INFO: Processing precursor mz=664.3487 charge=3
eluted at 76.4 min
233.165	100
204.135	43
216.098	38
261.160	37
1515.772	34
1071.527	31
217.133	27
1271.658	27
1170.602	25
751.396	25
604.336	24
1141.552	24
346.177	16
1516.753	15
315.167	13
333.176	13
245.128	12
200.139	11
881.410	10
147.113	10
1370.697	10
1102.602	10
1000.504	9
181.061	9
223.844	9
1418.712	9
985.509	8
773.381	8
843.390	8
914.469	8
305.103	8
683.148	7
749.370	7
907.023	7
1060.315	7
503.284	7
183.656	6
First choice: unknown

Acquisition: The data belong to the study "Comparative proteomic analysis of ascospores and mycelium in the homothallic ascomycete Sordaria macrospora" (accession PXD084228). Sample origin: Sordaria macrospora. The proteins had been digested by trypsin. Instrument = Q Exactive HF; fragmentation = HCD.